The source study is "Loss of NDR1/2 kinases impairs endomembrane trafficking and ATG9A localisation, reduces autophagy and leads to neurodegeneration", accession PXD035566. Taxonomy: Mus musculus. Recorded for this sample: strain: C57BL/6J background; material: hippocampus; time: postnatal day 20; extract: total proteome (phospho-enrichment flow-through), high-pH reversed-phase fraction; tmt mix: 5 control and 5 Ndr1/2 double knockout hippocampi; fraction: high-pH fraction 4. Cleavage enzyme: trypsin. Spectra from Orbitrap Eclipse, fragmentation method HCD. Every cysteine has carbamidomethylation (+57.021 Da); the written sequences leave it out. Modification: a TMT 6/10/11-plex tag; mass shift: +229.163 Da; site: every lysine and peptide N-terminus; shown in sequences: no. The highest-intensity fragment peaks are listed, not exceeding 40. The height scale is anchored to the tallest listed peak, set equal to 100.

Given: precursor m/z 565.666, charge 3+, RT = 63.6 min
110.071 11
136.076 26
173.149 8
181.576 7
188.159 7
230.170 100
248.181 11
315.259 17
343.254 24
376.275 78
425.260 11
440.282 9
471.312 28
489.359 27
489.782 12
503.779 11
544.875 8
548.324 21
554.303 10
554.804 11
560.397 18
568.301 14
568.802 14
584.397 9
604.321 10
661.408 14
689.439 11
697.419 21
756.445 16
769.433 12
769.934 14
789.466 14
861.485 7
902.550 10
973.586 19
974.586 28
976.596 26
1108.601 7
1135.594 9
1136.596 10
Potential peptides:
1. ARLSGYEEALK (prob. 90%)
Monoisotopic mass: 1693.9769 Da; Bonds covered: 4 of 10; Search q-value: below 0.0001; Measured neutral mass: 1693.976 Da
What each peak is: cleaved tag = 230.170 | y1 = 376.275 | y2 = 489.359 | immonium Y = 136.076 | b5-NH3 = 697.419 | y3 = 560.397 | b8^2 iso1 = 568.802 | b8^2 = 568.301 | y4 = 689.439 | y8-H2O^2 iso1 = 554.804 | b7^2 = 503.779 | y8-H2O^2 = 554.303 | b8 iso1 = 1136.596 | b8 = 1135.594 | b2-NH3 = 440.282